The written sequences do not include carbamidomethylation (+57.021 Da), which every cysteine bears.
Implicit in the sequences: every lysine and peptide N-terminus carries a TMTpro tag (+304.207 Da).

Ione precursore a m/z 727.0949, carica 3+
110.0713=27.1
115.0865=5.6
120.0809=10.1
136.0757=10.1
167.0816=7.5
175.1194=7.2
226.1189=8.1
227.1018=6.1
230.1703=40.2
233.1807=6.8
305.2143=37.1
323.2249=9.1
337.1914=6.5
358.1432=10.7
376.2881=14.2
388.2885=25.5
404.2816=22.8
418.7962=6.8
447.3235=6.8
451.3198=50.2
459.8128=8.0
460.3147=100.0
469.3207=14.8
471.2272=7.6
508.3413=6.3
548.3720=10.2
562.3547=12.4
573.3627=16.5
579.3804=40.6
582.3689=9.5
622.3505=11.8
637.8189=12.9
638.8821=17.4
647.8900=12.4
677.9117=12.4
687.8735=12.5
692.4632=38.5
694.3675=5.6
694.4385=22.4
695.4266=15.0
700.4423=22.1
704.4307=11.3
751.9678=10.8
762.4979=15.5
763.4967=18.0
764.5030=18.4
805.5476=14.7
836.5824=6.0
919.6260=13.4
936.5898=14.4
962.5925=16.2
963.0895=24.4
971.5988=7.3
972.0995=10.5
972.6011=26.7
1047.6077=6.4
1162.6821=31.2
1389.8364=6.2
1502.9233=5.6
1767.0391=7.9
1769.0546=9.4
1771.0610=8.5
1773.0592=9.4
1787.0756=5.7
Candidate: VKT(ph)PEMIIQK [99%]
Modified residues: phosphorylation on T3
Molecular formula: C77[13C]21H171N16[15N]6O27PS
Calculated monoisotopic mass: 2178.2669 Da
Precursor error: -1.8 ppm
Backbone bonds with an ion: 8 of 9
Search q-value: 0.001
Order not fixed by the main ion series: P4-E5
Marked peaks:
| m/z | ion |
|---|---|
| 227.10 | internal PE |
| 305.21 | tag ion |
| 358.14 | internal PEM |
| 376.29 | a(1)+ |
| 404.28 | b(1)+ |
| 418.80 | b(2)++ |
| 451.32 | y(1)+ |
| 460.31 | b(3)-H3PO4++ |
| 471.23 | internal PEMI |
| 562.35 | y(2)-NH3+ |
| 573.36 | b(5)-H3PO4++ |
| 579.38 | y(2)+ |
| 622.35 | b(5)++ |
| 638.88 | b(6)-H3PO4++ |
| 687.87 | b(6)++ |
| 692.46 | y(3)+ |
| 694.44 | precursor-H3PO4+++ |
| 695.43 | b(7)-H3PO4++ |
| 751.97 | b(8)-H3PO4++ |
| 805.55 | y(4)+ |
| 836.58 | b(2)+ |
| 919.63 | b(3)-H3PO4+ |
| 936.59 | y(5)+ |
| 1162.68 | y(7)+ |
| 1389.84 | b(7)-H3PO4+ |
| 1502.92 | b(8)-H3PO4+ |

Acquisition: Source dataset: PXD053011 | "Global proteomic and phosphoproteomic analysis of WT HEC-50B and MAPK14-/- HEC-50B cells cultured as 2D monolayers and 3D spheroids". The sample is from Homo sapiens. Sample conditions: strain: HEC-50B; material: cells; time: 12 days culture; extract: phosphopeptides (Fe-NTA enrichment); mixed conditions: wild type and MAPK14 knockout, 2D monolayer and 3D spheroid; fraction: 4. Proteolysis: trypsin. For these measurements the instrument was Orbitrap Exploris 480 and fragmentation was done by HCD.